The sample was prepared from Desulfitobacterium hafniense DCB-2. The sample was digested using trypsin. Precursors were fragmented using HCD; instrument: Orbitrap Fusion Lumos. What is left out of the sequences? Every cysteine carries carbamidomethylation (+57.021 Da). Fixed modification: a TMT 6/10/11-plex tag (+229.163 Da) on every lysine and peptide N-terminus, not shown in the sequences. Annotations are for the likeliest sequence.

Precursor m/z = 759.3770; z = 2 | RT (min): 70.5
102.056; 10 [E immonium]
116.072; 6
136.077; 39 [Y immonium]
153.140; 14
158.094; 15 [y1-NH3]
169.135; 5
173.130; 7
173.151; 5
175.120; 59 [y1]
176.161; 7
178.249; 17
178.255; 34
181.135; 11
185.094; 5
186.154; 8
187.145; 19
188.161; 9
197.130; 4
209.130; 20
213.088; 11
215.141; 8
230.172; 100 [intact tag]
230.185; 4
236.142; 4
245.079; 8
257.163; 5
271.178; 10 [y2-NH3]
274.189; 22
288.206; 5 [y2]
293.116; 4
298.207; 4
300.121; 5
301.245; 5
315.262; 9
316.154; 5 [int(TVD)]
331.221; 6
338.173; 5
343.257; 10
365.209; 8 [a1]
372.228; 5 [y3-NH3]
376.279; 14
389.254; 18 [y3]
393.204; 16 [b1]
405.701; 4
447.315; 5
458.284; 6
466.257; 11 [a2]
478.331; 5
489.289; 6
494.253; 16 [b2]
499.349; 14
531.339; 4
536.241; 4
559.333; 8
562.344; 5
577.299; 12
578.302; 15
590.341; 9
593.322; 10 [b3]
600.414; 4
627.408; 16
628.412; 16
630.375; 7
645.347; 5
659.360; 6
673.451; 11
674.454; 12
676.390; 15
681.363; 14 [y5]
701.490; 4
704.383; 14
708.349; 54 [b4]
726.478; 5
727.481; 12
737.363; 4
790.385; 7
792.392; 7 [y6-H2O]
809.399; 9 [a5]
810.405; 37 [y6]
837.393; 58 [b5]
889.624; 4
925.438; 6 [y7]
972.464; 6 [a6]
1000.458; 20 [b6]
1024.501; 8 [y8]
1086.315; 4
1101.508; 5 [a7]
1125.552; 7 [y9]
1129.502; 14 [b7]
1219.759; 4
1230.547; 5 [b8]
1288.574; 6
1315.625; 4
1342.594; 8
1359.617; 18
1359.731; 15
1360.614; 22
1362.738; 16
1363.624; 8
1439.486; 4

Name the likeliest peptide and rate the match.
M(diox)TVDEYETIR (probable)

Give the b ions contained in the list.
b1, b2, b3, b4, b5, b6, b7 and b8.